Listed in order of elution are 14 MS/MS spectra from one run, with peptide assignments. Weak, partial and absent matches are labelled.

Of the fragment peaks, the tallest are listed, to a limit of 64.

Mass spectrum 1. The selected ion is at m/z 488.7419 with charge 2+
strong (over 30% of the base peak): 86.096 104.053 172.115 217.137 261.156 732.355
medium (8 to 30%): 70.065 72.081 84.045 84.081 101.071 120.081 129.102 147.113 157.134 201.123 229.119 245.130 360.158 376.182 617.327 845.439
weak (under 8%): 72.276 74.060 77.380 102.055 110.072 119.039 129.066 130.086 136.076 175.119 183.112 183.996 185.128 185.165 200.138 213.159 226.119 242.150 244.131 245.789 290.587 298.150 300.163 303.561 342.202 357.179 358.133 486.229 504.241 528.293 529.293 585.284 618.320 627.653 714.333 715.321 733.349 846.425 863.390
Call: MLDLQN(+0.98)NK (very strong)
Chemical formula: C40H69N11O15S
Intensity explained: 76%
Assigned peaks:
84.045	immonium Q-NH3
84.081	immonium K-NH3
86.096	immonium L/I
101.071	immonium Q
104.053	immonium M
129.102	y1-H2O
130.086	y1-NH3
147.113	y1
201.123	int LD-CO
217.137	a2
229.119	int LD
242.150	int LQ
244.131	y2-NH3
245.130	b2
261.156	y2
342.202	int LDL
357.179	int DLQ
358.133	int QN(+0.98)N
360.158	b3
376.182	y3
486.229	y4-H2O
504.241	y4
617.327	y5
714.333	y6-H2O
715.321	y6-NH3
732.355	y6
845.439	y7

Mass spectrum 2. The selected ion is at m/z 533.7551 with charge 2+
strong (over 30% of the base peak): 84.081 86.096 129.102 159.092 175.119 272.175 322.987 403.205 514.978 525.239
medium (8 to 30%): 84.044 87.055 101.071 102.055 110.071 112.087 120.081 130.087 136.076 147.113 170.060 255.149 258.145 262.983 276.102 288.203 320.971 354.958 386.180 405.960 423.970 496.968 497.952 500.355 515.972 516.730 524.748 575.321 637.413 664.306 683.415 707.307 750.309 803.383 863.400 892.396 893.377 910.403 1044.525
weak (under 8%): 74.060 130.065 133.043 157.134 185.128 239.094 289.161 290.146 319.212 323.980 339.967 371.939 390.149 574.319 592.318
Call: none found

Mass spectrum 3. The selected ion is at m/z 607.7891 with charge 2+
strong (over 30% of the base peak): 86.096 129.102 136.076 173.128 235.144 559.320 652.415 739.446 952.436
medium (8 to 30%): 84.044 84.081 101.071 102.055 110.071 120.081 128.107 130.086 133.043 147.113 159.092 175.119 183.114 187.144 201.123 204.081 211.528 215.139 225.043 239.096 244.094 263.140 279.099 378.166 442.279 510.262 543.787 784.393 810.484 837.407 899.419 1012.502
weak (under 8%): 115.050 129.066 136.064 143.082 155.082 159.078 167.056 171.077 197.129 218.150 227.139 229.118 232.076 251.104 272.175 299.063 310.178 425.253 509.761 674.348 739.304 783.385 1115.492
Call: VYDYDPSSLR (very strong)
Chemical formula: C54H79N13O19
Intensity explained: 39%
Assigned peaks:
86.096	immonium L/I
136.076	immonium Y
175.119	y1
235.144	a2
263.140	b2
378.166	b3
559.320	y5
674.348	y6
837.407	y7
952.436	y8
1115.492	y9

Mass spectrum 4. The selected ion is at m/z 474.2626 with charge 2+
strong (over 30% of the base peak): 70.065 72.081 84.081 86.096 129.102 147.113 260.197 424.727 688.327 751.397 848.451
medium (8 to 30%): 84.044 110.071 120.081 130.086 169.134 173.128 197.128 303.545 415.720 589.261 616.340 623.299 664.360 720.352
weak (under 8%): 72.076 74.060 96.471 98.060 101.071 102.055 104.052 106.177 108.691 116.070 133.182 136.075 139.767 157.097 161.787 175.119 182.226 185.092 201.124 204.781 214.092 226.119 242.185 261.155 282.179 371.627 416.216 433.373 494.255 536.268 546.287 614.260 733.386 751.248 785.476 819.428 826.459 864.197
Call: VPSGLPDLK with a sodium ion in place of a proton (+21.982 Da); the site is not settled (strong)
Assigned peaks:
70.065	immonium P
72.081	immonium V
84.081	immonium K-NH3
86.096	immonium L/I
129.102	y1-H2O
130.086	y1-NH3
147.113	y1
157.097	int PS-CO
169.134	a2
185.092	int PS
197.128	b2
242.185	y2-H2O
260.197	y2
415.720	y8-H2O^2
416.216	y8-NH3^2
424.727	y8^2
494.255	y4
589.261	int PSGLPD(+21.98)
664.360	y6
688.327	b7
733.386	y7-H2O
751.397	y7
848.451	y8

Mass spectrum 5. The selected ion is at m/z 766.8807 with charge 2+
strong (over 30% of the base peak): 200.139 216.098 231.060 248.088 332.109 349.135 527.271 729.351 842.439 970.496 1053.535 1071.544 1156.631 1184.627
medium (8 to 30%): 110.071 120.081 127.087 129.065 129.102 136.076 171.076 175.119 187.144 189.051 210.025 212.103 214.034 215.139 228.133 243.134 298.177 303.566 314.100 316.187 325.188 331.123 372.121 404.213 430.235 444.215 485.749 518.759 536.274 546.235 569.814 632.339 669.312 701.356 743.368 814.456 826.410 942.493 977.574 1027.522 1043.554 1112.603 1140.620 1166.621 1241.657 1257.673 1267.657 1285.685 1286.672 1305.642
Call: NIDRTELQTITND (very strong)
Chemical formula: C62H105N19O26
Intensity explained: 72%
Assigned peaks:
187.144	int TI-CO
200.139	a2
215.139	int TI
216.098	int TN
228.133	b2
231.060	y2-NH3
243.134	int EL
248.088	y2
298.177	int TIT-H2O
316.187	int TIT
331.123	y3-H2O
332.109	y3-NH3
349.135	y3
444.215	y4-H2O
485.749	b8^2
527.271	b9-H2O^2
536.274	b9^2
546.235	y5-NH3
701.356	y12-NH3^2
729.351	b6
842.439	b7
970.496	b8
1043.554	a9
1053.535	b9-H2O
1071.544	b9
1156.631	a10
1166.621	b10-H2O
1184.627	b10
1257.673	a11
1267.657	b11-H2O
1285.685	b11
1305.642	y11

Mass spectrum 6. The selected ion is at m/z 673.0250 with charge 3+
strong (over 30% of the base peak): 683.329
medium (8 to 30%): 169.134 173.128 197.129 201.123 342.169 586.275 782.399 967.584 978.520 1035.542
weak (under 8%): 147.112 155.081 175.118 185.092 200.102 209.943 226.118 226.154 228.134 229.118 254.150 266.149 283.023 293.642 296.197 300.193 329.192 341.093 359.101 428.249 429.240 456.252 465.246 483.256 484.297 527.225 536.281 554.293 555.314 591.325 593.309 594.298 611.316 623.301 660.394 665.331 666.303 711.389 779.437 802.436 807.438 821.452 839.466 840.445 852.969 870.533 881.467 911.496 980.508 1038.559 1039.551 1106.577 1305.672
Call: TVVQPSVGAAAGPVVPPC(+57.02)PGR via the M+1 peak (moderate); alternatively TVVQ(+0.98)PSVGAAAGPVVPPC(+57.02)PGR (very weak)
A deamidated peptide is hard to tell from a heavier isotope of the unmodified one.
Assigned peaks (first sequence):
155.081	int GP
169.134	int PV-CO
173.128	a2
175.118	y1
185.092	int PS
197.129	int PV
200.102	int GAA
201.123	b2
226.118	int QP
228.134	int VQ
254.150	int GPV
293.642	y5^2
296.197	int PVV
300.193	b3
329.192	y3
342.169	y6^2
428.249	b4
483.256	int PSVGAA
586.275	y5
666.303	y6-NH3
683.329	y6
782.399	y7
821.452	b9-H2O
839.466	b9
881.467	y8
978.520	y9
1035.542	y10
1038.559	b12
1106.577	y11
1305.672	y14

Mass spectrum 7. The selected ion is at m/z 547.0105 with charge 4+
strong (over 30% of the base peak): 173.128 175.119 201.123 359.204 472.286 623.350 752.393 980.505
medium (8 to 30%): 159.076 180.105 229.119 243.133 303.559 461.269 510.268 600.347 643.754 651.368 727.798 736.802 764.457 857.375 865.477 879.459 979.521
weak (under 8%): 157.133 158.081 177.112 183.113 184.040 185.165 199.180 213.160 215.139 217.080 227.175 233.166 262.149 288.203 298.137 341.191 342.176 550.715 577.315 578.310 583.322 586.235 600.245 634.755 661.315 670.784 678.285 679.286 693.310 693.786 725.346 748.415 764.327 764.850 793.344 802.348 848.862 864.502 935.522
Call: DAPDHQELNLDVSLQLPSR with a calcium ion in place of two protons (+37.947 Da); the site is not settled (weak)
Assigned peaks:
175.119	y1
180.105	y3^2
262.149	y2
341.191	y3-H2O
342.176	y3-NH3
359.204	y3
472.286	y4
583.322	y5-NH3
586.235	b10^2
600.347	y5
643.754	b11^2
727.798	b13-H2O^2
736.802	b13^2
793.344	b14^2
848.862	b15-NH3^2
857.375	b15^2

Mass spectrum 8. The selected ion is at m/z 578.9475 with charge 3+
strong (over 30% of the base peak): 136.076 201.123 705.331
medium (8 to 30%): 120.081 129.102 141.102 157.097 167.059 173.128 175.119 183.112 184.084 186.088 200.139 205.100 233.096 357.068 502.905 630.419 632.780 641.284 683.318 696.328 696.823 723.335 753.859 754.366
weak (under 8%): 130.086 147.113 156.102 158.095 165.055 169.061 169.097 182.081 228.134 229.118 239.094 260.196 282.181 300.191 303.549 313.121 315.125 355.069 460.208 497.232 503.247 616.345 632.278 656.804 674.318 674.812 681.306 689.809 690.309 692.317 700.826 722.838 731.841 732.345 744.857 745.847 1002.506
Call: DLPPDTTLLDLQNNK and a potassium ion in place of a proton (+37.956 Da), position not fixed by the fragments (weak)
Assigned peaks:
129.102	y1-H2O
130.086	y1-NH3
147.113	y1
201.123	a2
229.118	b2
502.905	y13^3
503.247	y4
616.345	y5
656.804	y11^2
696.328	y12-H2O^2
696.823	y12-NH3^2
705.331	y12^2
744.857	y13-H2O^2
753.859	y13^2
754.366	y13^2 13C

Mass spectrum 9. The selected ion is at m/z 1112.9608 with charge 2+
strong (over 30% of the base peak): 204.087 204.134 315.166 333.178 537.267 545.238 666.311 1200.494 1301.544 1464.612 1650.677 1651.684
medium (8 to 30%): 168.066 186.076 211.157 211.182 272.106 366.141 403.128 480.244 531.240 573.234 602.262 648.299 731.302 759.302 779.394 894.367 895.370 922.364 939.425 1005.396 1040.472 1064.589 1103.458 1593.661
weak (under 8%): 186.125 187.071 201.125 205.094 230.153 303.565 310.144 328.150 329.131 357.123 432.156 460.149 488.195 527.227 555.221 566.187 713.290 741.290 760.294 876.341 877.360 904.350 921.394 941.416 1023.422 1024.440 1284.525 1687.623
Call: C(+57.02)KDGLGEYTC(+57.02)TC(+57.02)LEGFEGK via the M+1 peak (strong)
Chemical formula: C92H142N24O34S3
Intensity explained: 60%
Assigned peaks:
186.125	y2-H2O
187.071	int GE
204.134	y2
272.106	b2-NH3
315.166	y3-H2O
333.178	y3
480.244	y4
537.267	y5
648.299	y6-H2O
666.311	y6
779.394	y7
939.425	y8
1024.440	b9
1040.472	y9
1103.458	precursor-H2O^2
1200.494	y10
1284.525	y11-NH3
1301.544	y11
1464.612	y12
1593.661	y13
1650.677	y14
1651.684	y14 13C

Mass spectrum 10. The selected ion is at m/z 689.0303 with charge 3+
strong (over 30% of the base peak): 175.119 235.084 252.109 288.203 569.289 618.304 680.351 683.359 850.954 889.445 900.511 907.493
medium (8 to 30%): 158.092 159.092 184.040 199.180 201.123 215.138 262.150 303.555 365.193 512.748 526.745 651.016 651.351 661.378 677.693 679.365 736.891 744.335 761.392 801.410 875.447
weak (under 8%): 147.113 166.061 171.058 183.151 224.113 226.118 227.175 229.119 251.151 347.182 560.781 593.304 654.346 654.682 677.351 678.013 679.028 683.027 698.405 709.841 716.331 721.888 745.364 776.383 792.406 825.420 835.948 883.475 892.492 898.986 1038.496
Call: unassigned

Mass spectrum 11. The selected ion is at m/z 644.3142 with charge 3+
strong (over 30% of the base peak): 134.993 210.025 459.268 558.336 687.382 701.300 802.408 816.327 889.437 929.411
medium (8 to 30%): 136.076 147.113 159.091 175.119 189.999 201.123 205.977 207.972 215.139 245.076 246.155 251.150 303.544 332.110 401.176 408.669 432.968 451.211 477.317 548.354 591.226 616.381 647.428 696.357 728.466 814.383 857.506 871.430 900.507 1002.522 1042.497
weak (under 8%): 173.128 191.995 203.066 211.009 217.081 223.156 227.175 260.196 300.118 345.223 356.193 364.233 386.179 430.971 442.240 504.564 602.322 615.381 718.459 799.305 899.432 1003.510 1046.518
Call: NN(+0.98)RWEDILSDEVNVAR (weak); alternatively N(+0.98)NRWEDILSDEVNVAR (weak)
Too few site-determining ions to place the modification firmly.
Assigned peaks (first sequence):
159.091	immonium W
173.128	int LS-CO
175.119	y1
201.123	int LS
203.066	int SD
217.081	int ED-CO
227.175	int IL
245.076	int ED
246.155	y2
332.110	int SDE
345.223	y3
386.179	b3
408.669	b6^2
442.240	y4-NH3
459.268	y4
558.336	y5
687.382	y6
701.300	b5
799.305	b6-NH3
802.408	y7
816.327	b6
871.430	y8-H2O
889.437	y8
929.411	b7
1002.522	y9
1042.497	b8

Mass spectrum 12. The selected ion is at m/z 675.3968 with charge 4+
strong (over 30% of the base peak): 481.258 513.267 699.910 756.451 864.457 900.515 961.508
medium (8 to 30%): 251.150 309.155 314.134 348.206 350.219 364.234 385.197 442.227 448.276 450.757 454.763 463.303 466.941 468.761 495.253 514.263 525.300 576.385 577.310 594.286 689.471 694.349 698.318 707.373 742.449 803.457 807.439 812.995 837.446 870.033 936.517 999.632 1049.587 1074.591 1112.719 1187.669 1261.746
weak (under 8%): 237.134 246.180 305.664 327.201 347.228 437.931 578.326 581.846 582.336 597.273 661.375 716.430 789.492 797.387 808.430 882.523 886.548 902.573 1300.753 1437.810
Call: SPEKAPLGGVILVHLIIPGLN(+0.98)ETTVK via the M+2 peak (strong)
Chemical formula: C124H210N30O36
Intensity explained: 37%
Assigned peaks:
246.180	y2
305.664	b6^2
314.134	b3
327.201	int LGGV
347.228	y3
350.219	int LVH
364.234	int HLI
442.227	b4
448.276	y4
463.303	int ILVH
466.941	b14^3
468.761	b10^2
495.253	b5-H2O
513.267	b5
525.300	b11^2
577.310	y5
581.846	b12^2
699.910	b14^2
756.451	b15^2
812.995	b16^2
837.446	b9
936.517	b10
1049.587	b11
1261.746	b13

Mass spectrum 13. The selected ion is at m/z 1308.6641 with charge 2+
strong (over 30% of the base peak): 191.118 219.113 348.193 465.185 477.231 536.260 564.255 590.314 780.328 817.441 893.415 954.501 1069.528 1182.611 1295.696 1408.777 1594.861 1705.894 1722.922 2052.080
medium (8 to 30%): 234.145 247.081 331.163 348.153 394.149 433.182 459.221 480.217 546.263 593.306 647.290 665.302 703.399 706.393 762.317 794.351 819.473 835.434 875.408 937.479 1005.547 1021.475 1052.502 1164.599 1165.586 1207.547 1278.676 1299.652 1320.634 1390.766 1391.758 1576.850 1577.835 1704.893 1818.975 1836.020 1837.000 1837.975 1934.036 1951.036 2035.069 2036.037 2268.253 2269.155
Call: no reliable match

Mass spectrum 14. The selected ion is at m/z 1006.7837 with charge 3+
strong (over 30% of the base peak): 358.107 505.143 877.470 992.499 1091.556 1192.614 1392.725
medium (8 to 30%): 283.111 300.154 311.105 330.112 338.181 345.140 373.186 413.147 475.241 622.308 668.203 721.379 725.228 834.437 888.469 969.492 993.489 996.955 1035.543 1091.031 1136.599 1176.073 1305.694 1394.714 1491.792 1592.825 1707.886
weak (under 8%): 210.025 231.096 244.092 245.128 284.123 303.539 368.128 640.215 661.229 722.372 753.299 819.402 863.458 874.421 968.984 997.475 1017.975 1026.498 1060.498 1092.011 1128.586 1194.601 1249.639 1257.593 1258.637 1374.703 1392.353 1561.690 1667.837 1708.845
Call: C(+39.99)DVM(+15.99)YGIEDTQDTVSLTVDGVVFHYR (moderate)
Assigned peaks:
244.092	int QD
283.111	int M(+15.99)Y-CO
300.154	int GIE
311.105	int M(+15.99)Y
330.112	a3
338.181	y2
345.140	int DTQ
358.107	b3
368.128	int M(+15.99)YG
475.241	y3
505.143	b4
622.308	y4
661.229	b6-CH4SO
668.203	b5
721.379	y5
725.228	b6
877.470	y7
968.984	y17^2
992.499	y8
1017.975	y18-NH3^2
1026.498	y18^2
1091.031	y19^2
1091.556	y9
1176.073	y21^2
1192.614	y10
1257.593	y22^2
1305.694	y11
1374.703	y12-H2O
1392.725	y12
1491.792	y13
1592.825	y14
1707.886	y15

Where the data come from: Sample source (organism): Homo sapiens. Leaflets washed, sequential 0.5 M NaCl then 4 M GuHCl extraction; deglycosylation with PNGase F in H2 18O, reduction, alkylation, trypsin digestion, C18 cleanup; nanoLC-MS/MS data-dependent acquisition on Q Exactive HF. Conditions of this sample: material: aortic valve leaflet; extract: 4 M guanidine hydrochloride extract (core matrisome), deglycosylated. Cleavage enzyme: trypsin. How were the spectra acquired? On Q Exactive HF, using HCD.